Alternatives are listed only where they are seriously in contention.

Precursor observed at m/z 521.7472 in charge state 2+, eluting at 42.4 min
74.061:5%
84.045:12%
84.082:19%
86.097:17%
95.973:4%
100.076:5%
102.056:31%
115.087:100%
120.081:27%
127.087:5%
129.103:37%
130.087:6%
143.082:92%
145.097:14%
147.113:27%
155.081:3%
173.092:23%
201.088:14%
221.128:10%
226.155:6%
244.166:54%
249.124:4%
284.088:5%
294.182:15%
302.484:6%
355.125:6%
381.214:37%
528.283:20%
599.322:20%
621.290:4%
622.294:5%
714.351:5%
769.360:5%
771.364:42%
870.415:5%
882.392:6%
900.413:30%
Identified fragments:
84.045,E-H2O immonium
84.082,K-NH3 immonium
102.056,E immonium
115.087,a_2
120.081,F immonium
129.103,y_1-H2O
130.087,y_1-NH3
143.082,b_2
147.113,y_1
173.092,internal-AE-CO
201.088,internal-AE
294.182,y_2
381.214,y_3
528.283,y_4
599.322,y_5
714.351,y_6
771.364,y_7
882.392,y_8-H2O
900.413,y_8
Possible peptides:
1) AAEGDAFSFK (0.99)
Elemental formula: C47H67N11O16 | Theoretical neutral mass: 1041.4767 Da | Explained intensity: 77% | Bonds covered: 8 of 9 | Order taken from the database: none

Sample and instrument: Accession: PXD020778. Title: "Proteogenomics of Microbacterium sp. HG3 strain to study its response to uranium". Organism(s): Microbacterium sp. Conditions of this sample: strain: HG3. The enzyme used for digestion was trypsin. The instrument used was Q Exactive HF.